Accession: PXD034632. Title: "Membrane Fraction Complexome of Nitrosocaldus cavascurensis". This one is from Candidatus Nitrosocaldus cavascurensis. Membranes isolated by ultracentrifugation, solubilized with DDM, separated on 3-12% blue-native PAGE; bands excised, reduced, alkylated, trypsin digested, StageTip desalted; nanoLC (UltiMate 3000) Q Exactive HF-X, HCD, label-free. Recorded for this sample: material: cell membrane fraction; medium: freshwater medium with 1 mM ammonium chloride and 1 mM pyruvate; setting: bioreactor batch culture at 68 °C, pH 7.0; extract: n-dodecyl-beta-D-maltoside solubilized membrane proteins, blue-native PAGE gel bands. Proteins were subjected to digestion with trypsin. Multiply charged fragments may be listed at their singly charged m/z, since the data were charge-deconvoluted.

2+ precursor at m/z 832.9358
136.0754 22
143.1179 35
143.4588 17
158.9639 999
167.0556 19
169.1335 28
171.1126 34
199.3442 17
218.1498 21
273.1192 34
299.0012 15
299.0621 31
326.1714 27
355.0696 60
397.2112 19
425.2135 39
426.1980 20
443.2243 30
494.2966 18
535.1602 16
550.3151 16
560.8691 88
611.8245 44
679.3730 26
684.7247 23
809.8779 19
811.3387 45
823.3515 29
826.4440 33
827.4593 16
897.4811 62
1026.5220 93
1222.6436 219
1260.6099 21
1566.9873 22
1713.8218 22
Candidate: GLGNTPVEAFNAYLAK
Posterior probability: 99%
Modified residues: none
Chemical formula: C76H117N19O23
Calculated mass: 1663.8570 Da
Bond coverage: 8 of 15
From protein: Uncharacterized protein (NCAV_0122, A0A2K5ANV6)
Neutral mass: 1663.857 Da
Peak labels: 136.08 [imm. Y]; 143.12 [a2]; 171.11 [b2]; 218.15 [y2]; 273.12 [internal-GNT]; 326.17 [internal-PVE]; 425.21 [b5-H2O]; 426.20 [b5-NH3]; 443.22 [b5]; 494.30 [y4]; 611.82 [y11++]; 679.37 [y6]; 826.44 [y7]; 897.48 [y8]; 1026.52 [y9]; 1222.64 [y11]